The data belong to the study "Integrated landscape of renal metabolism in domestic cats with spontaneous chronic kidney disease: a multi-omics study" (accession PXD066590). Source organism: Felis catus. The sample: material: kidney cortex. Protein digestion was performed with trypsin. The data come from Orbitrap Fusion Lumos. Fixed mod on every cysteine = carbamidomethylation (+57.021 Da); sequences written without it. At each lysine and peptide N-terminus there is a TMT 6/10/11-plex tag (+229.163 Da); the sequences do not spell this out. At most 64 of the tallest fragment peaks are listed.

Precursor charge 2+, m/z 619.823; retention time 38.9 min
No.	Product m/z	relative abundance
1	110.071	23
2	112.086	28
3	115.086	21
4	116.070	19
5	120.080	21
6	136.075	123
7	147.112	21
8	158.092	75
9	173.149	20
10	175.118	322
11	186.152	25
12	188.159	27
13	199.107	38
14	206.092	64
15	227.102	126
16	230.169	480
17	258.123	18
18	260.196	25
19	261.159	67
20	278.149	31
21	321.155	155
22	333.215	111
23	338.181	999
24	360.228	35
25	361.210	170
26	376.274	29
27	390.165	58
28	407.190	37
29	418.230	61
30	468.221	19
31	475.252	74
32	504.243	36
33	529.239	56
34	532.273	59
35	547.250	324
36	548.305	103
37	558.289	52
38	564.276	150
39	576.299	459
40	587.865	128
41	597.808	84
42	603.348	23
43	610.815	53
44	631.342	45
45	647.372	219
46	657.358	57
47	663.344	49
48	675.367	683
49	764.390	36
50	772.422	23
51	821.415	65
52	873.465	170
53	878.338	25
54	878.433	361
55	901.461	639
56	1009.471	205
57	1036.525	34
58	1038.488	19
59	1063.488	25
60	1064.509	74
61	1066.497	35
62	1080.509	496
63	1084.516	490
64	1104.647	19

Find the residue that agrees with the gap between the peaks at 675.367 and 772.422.
A residue mass of 97.053, that of proline (P), matches the observed gap of 97.055.

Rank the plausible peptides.
MGGTVPEYR
Confidence: 0.99

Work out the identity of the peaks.
112.09: imm(R-NH3); 136.08: imm(Y); 158.09: y1-NH3; 175.12: y1; 199.11: internal PE-CO; 227.10: internal PE; 230.17: whole tag; 321.16: y2-NH3; 333.22: a1; 338.18: y2; 361.21: b1; 390.17: internal PEY; 418.23: b2; 475.25: b3; 547.25: y4-NH3; 548.31: a4; 558.29: b4-H2O; 564.28: y4; 576.30: b4; 610.82: prec-H2O++; 647.37: a5; 657.36: b5-H2O; 663.34: y5; 675.37: b5; 764.39: y6; 772.42: b6; 821.42: y7; 873.47: a7; 878.43: y8; 901.46: b7

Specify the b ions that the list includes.
b1, b2, b3, b4, b5, b6 and b7.

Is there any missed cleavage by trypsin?
Zero missed sites.

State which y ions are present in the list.
y1, y2, y4, y5, y6, y7 and y8.